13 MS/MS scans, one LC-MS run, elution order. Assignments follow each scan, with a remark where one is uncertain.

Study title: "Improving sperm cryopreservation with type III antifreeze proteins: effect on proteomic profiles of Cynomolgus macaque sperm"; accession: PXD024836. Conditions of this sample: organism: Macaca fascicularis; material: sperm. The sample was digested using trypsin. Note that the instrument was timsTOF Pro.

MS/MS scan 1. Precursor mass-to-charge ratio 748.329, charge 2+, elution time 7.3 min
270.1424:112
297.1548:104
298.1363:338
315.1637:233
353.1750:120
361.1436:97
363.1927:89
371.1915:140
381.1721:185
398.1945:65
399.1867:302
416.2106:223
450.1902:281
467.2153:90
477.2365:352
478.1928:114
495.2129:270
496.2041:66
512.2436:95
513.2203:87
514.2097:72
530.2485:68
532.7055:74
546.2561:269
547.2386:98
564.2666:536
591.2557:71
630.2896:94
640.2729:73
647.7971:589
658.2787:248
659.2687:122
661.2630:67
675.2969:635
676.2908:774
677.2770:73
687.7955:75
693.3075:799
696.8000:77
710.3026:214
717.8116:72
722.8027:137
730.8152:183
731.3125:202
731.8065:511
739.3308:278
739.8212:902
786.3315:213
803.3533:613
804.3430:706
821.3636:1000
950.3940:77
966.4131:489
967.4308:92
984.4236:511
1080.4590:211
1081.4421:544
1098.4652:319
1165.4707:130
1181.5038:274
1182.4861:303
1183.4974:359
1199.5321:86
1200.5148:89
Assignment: SNLT(-18.01)NYQESNTSR - leaning; else SNLTNYQE(-18.01)SNTSR - doubtful
Peak labels, assuming the first:
297.15 b3-H2O
298.14 b3-NH3
315.16 b3
361.14 internal-T(-18.01)NY
363.19 y3
381.17 b4-NH3
398.19 b4
477.24 y4
495.21 b5-NH3
512.24 b5
546.26 y5-H2O
547.24 y5-NH3
564.27 y5
591.26 y10(2+)
647.80 y11(2+)
658.28 b6-NH3
675.30 b6
693.31 y6
739.33 parent-H2O(2+)
739.82 parent-NH3(2+)
786.33 b7-NH3
803.35 b7
804.34 y7-NH3
821.36 y7
966.41 y8-H2O
984.42 y8
1080.46 y9-H2O
1081.44 y9-NH3
1098.47 y9
1181.50 y10

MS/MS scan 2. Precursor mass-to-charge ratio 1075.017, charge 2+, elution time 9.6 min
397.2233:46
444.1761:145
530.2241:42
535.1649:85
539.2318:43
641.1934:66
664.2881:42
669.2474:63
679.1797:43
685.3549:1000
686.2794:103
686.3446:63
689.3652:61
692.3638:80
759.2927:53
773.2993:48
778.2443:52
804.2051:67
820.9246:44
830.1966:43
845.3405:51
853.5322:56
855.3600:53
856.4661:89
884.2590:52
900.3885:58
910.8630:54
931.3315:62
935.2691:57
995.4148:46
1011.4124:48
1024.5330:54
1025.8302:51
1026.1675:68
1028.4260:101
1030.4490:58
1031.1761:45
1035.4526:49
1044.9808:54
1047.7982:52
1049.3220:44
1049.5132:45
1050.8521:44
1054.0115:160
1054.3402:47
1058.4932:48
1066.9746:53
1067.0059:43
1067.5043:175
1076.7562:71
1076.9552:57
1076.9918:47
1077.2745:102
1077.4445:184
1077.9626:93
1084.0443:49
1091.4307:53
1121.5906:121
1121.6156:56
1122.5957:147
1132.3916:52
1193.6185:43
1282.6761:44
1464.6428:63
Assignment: NTNNNQSPSAPPAK(+43.01)PPSTQR - tentative
Peak labels:
444.18 b4
669.25 b6-NH3
685.35 y6
686.28 b6
773.30 b7
856.47 y7
1011.41 b10-NH3
1024.53 y9
1028.43 b10
1121.62 y10
1464.64 b14

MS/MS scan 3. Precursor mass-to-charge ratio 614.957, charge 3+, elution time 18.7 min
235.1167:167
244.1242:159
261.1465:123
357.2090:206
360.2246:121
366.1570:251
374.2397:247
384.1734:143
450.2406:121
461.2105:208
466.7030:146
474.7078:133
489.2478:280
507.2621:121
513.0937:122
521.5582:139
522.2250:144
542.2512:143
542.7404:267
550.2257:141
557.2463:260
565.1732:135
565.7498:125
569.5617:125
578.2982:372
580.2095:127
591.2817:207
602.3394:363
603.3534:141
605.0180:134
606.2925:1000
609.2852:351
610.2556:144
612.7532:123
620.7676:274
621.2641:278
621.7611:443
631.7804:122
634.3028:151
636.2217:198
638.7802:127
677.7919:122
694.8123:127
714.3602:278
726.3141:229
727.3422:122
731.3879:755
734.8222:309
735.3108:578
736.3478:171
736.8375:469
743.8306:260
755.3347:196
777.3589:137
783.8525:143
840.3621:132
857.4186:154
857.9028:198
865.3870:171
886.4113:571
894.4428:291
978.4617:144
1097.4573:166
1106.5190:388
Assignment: AGDKPHMQ(-17.03)TYEIDLNK - doubtful
Peak labels:
235.12 internal-PH
244.12 y2-NH3
357.21 y3-NH3
366.16 internal-PHM
374.24 y3
466.70 b9-NH3(2+)
489.25 y8-H2O(2+)
578.30 a6
602.34 y5
606.29 b6
609.29 parent-NH3(3+)
612.75 b11-NH3(2+)
621.26 b11(2+)
677.79 b12(2+)
714.36 y6-NH3
726.31 b13-H2O(2+)
727.34 y12-H2O(2+)
731.39 y6
735.31 b13(2+)
736.35 y12(2+)
840.36 b15-NH3(2+)
857.90 y14(2+)
886.41 y15(2+)
894.44 y7
978.46 y8-NH3
1106.52 y9

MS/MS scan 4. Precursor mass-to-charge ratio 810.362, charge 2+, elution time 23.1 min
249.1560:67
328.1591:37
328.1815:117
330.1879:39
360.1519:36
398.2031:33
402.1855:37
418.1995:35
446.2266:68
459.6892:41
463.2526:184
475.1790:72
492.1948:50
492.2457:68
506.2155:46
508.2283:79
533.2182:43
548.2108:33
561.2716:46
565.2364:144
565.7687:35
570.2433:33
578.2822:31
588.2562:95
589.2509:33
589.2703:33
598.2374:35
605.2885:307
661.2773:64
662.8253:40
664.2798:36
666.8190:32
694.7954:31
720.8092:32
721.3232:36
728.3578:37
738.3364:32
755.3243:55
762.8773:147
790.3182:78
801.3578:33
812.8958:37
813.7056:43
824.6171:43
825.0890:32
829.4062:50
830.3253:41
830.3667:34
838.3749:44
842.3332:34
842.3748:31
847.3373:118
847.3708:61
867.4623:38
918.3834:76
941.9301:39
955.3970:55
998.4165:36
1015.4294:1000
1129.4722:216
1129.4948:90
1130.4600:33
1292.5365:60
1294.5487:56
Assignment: VDLYNPAGQ(+0.98)QDQDR - fairly confident; else VDLYNPAGQQ(+0.98)DQDR - doubtful
Peak labels, assuming the first:
328.18 b3
418.20 y3
459.69 y8(2+)
506.22 internal-DLYN
508.23 y9(2+)
533.22 y4
565.24 y10(2+)
588.26 b5-NH3
598.24 internal-PAGQ(+0.98)QD
605.29 b5
661.28 y5
694.80 y12-NH3(2+)
790.32 y6
801.36 parent-H2O(2+)
830.33 y7-NH3
847.34 y7
918.38 y8
998.42 y9-NH3
1015.43 y9
1129.49 y10
1292.54 y11

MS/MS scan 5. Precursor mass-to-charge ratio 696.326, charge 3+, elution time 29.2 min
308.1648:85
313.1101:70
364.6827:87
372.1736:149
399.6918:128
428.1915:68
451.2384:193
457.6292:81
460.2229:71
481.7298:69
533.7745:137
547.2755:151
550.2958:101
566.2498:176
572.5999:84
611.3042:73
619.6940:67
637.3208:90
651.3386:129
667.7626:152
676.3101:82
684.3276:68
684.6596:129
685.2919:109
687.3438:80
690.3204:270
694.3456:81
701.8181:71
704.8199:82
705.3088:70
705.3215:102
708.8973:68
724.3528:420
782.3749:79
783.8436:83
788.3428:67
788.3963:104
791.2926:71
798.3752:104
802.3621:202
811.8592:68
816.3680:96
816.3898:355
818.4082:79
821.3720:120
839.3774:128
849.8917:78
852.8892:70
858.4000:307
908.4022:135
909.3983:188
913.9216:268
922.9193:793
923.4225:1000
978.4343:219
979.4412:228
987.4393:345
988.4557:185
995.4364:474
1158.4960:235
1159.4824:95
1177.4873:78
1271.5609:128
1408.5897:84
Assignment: LEELGHHIYSS(-18.01)DSSFEVR - tentative; else LEELGHHIYSSD(-18.01)SSFEVR - doubtful; else LEELGHHIYS(-18.01)SDSSFEVR - doubtful
Peak labels, assuming the first:
372.17 b3
399.69 b7-H2O(2+)
550.30 y4
572.60 y15(3+)
637.32 y5
690.32 parent-H2O(3+)
704.82 y12(2+)
705.32 y12(2+) M+1
724.35 y6
788.40 a7
798.38 b7-H2O
816.39 b7
821.37 y7-H2O
839.38 y7
849.89 y15-NH3(2+)
858.40 y15(2+)
908.40 y8
913.92 y16-H2O(2+)
922.92 y16(2+)
923.42 y16(2+) M+1
978.43 y17-H2O(2+)
987.44 y17(2+)
995.44 y9
1158.50 y10
1271.56 y11

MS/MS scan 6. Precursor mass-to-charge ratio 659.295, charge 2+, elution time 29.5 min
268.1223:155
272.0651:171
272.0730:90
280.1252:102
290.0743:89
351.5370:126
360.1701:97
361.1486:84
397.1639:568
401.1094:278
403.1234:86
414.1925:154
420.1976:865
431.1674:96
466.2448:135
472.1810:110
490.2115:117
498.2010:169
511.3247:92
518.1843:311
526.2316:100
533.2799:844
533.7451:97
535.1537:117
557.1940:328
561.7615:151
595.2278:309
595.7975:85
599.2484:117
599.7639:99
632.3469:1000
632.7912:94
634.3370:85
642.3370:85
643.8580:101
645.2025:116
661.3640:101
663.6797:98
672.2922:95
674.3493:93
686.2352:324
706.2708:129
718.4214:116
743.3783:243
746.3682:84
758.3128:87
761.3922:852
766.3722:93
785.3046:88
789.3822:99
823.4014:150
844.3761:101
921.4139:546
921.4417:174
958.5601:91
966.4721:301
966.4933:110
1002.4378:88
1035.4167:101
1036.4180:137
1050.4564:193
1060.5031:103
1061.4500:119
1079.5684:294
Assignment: (-18.01)-EGVEC(+57.02)EVINMR - leaning
Peak labels:
268.12 b3
272.07 internal-EC(+57.02)-H2O
290.07 internal-EC(+57.02)
397.16 b4
420.20 y3
518.18 internal-VEC(+57.02)E
533.28 y4
557.19 b5
632.35 y5
686.24 b6
743.38 y6-H2O
761.39 y6
785.30 b7
921.41 y7
1050.46 y8

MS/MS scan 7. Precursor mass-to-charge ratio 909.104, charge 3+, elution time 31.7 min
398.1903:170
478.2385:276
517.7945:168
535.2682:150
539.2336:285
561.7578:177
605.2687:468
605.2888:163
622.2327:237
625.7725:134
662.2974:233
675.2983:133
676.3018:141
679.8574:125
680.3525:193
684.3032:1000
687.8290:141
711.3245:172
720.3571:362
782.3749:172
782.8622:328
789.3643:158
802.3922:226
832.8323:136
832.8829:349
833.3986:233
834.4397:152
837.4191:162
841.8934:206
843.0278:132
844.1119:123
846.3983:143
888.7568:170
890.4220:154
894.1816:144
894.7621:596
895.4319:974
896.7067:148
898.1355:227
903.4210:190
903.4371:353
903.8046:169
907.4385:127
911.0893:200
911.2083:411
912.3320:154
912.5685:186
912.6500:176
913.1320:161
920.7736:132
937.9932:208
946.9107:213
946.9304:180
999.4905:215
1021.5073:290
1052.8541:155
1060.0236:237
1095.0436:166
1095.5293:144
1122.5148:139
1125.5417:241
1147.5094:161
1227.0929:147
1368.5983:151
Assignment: LC(+57.02)QHFEAVHSGTPVTNNLLEKC(+57.02)K(+43.01) - doubtful; else LC(+57.02)QHFEAVHSGTPVTNNLLEK(+43.01)C(+57.02)K - doubtful
Peak labels, assuming the first:
478.24 y3
539.23 b4
561.76 b9(2+)
605.27 b10(2+)
675.30 b12-H2O(2+)
679.86 y11(2+)
684.30 b12(2+)
720.36 y5
782.37 b14(2+)
802.39 y14(2+)
832.88 b15(2+)
903.44 parent-NH3(3+)
946.93 b17(2+)
1060.02 b19(2+)
1122.51 b9

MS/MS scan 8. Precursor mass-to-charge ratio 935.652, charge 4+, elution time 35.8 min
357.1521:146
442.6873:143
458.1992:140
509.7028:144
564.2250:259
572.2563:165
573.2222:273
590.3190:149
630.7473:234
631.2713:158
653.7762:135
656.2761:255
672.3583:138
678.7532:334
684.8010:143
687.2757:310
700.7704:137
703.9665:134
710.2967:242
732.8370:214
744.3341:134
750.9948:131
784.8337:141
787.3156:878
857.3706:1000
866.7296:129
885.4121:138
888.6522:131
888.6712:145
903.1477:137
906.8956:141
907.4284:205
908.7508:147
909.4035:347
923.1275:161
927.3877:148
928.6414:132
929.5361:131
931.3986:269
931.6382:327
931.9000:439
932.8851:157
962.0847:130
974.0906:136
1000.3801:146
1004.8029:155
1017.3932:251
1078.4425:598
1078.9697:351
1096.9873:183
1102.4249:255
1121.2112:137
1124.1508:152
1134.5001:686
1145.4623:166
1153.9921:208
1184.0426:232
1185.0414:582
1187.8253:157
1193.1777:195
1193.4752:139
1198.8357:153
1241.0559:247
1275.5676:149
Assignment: C(+57.02)IHSSAMPQNYQDSLGHEVIVNNQC(+57.02)STNS(+79.97)LQK - leaning; else C(+57.02)IHSSAMPQNYQDSLGHEVIVNNQC(+57.02)ST(+79.97)NSLQK - doubtful
Peak labels, assuming the first:
442.69 b8(2+)
564.23 y9-H2O(2+)
656.28 b6
672.36 y6-H3PO4
678.75 y11-NH3(2+)
687.28 y11(2+)
784.83 y13-NH3(2+)
787.32 b7
857.37 y7
931.40 parent-NH3(4+)
1000.38 y8-NH3
1017.39 y8
1134.50 b20(2+)
1145.46 y9
1184.04 b21(2+)
1241.06 b22(2+)
1275.57 y11-H3PO4

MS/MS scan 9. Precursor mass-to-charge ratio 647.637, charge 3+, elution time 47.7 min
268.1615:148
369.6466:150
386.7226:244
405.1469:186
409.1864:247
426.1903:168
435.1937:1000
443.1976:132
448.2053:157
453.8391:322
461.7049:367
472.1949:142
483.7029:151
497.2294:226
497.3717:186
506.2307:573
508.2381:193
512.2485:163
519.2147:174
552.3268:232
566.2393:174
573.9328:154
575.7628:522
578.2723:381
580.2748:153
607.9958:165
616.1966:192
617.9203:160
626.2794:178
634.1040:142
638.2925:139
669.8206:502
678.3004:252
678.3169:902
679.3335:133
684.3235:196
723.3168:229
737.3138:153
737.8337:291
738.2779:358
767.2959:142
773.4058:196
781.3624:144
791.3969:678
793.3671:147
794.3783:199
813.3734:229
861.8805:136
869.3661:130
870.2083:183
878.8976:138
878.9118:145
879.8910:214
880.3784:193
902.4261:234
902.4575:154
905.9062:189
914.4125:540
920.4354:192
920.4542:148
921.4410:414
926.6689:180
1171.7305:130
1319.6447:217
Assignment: IASEMAHE(-18.01)AVELTAAEMR - leaning; else IASEMAHEAVE(-18.01)LTAAEMR - doubtful
Peak labels, assuming the first:
426.19 b8(2+)
435.19 y3
461.70 b9(2+)
506.23 y4
575.76 b11(2+)
669.82 y12(2+)
678.32 y6
773.41 y7-H2O
791.40 y7
878.90 y16(2+)
902.43 y8-H2O
905.91 y17-NH3(2+)
914.41 y17(2+)
920.45 y8

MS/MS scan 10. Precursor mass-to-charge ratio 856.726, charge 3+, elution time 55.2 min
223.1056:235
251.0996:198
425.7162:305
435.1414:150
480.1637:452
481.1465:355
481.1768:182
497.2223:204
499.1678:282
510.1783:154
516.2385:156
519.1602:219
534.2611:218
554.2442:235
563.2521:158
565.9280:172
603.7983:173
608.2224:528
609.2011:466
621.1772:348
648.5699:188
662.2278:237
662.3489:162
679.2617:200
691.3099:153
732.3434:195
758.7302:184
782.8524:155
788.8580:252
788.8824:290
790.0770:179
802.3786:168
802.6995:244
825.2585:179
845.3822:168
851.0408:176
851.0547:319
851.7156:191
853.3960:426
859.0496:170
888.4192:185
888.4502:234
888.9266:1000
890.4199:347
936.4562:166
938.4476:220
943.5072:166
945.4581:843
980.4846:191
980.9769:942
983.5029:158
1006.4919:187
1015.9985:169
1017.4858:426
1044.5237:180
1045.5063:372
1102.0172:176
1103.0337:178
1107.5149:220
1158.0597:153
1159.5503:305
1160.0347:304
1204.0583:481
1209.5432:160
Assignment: YSNDGAALAELEEQAASADKPN(+0.98)FR - leaning
Peak labels:
223.11 a2
251.10 b2
480.16 b4
534.26 y4
608.22 b6
662.23 b7-NH3
662.35 y5
679.26 b7
732.34 y13(2+)
788.88 y14(2+)
845.38 b9-H2O
851.05 parent-NH3(3+)
853.40 y15(2+)
888.93 y16(2+)
936.46 y17-H2O(2+)
945.46 y17(2+)
980.98 y18(2+)
1006.49 y9
1159.55 y22(2+)

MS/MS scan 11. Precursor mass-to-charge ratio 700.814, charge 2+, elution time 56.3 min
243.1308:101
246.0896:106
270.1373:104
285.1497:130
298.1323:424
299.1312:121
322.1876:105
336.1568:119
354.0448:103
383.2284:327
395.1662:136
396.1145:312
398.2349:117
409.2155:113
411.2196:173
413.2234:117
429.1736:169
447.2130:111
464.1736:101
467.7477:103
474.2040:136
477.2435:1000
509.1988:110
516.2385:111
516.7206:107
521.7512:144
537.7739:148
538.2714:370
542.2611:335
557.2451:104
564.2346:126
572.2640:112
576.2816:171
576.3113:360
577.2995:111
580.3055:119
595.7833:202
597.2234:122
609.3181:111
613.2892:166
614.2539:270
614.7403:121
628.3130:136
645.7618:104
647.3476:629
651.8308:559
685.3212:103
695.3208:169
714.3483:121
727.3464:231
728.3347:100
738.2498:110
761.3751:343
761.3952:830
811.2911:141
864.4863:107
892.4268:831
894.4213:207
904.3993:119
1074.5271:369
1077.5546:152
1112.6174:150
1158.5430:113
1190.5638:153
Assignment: IDS(+79.97)LMNAVGC(+57.02)LK - confident
Peak labels:
246.09 internal-MN
298.13 b3-H3PO4
396.11 b3
411.22 b4-H3PO4
477.24 y4
509.20 b4
537.77 y10-H3PO4(2+)
542.26 b5-H3PO4
576.31 y5
647.35 y6
651.83 parent-H3PO4(2+)
727.35 b7-H3PO4
761.40 y7
892.43 y8
1074.53 y10-H3PO4

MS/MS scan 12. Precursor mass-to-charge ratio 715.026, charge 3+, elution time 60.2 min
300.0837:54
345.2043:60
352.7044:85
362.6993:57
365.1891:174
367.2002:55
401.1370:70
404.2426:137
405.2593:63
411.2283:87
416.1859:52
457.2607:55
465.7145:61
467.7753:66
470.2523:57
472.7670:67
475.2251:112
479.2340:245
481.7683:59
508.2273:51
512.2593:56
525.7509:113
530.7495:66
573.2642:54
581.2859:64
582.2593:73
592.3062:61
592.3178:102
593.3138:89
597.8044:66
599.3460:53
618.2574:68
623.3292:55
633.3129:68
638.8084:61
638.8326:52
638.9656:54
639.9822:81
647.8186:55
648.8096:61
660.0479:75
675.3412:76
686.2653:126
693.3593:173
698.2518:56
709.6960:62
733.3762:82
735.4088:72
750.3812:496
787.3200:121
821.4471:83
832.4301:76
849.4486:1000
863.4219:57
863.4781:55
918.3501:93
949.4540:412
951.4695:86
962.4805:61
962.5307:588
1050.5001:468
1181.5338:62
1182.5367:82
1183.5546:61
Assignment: NLHNITGVLMTDS(-18.01)DFVSAVK - doubtful; else NLHNITGVLMTD(-18.01)SDFVSAVK - doubtful; else NLHNITGVLMTDSD(-18.01)FVSAVK - doubtful
Peak labels, assuming the first:
365.19 b3
404.24 y4
472.77 b9-H2O(2+)
475.23 y9(2+)
479.23 b4
481.77 b9(2+)
525.75 y10(2+)
582.26 y11-H2O(2+)
592.32 b5
597.80 b11(2+)
638.81 y12-H2O(2+)
647.82 y12(2+)
675.34 b6-H2O
693.36 b6
750.38 b7
832.43 b8-NH3
849.45 b8
949.45 y9
962.53 b9
1050.50 y10
1181.53 y11
1182.54 y11 M+1

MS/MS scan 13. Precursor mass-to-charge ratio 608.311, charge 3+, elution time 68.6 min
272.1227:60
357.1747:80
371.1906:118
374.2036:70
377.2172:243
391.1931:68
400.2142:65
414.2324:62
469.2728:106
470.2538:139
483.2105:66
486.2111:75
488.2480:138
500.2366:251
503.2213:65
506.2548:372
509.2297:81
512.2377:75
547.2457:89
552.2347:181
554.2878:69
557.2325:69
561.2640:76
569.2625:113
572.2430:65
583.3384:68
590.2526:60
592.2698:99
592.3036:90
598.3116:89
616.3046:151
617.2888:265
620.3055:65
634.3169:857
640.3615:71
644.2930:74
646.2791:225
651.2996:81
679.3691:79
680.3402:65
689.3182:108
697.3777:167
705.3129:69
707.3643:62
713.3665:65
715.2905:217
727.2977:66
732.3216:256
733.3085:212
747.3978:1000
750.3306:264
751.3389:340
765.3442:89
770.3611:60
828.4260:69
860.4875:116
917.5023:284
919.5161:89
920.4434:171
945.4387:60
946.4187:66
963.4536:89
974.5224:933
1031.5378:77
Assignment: none found